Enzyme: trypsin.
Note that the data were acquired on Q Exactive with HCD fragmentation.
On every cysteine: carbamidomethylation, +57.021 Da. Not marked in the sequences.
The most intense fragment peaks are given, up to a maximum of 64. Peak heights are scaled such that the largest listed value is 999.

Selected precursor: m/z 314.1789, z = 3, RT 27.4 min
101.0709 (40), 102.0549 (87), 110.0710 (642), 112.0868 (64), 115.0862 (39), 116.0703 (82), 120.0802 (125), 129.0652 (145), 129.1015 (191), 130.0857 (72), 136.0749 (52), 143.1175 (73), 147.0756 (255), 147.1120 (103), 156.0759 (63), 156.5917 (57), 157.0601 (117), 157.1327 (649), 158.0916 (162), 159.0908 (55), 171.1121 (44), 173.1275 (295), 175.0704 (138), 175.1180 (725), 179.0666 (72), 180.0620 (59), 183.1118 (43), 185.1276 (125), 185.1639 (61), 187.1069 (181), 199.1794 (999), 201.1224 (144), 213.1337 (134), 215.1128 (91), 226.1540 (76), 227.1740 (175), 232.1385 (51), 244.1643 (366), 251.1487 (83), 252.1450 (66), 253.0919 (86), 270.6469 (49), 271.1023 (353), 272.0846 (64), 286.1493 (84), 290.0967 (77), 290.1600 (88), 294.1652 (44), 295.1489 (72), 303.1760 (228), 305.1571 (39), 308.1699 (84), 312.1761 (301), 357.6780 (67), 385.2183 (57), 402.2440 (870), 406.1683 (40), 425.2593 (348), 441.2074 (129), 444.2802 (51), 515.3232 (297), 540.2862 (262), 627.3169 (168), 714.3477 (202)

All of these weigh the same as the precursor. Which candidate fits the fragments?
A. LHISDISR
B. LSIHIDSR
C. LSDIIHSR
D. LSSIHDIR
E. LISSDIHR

Which one? E, LISSDIHR. The b and y ions that match come to 2 for A, 3 for B, 2 for C, 4 for D and 11 for E.

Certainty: secure
Peaks accounted for: 175.1180 y1; 312.1761 y2; 156.5917 y2 2+; 425.2593 y3; 213.1337 y3 2+; 540.2862 y4; 270.6469 y4 2+; 627.3169 y5; 714.3477 y6; 357.6780 y6 2+; 227.1740 b2; 158.0916 y1-NH3; 294.1652 y2-H2O; 295.1489 y2-NH3; 305.1571 y5-H2O 2+; 199.1794 a2; 308.1699 p-H2O 3+; 147.0756 internal SS-CO; 157.0601 internal SS-H2O; 173.1275 internal IS-CO; 175.0704 internal SS; 183.1118 internal IS-H2O; 201.1224 internal IS; 251.1487 internal IH; 272.0846 internal SSD-H2O; 290.0967 internal SSD; 110.0710 immonium H; 112.0868 immonium R-NH3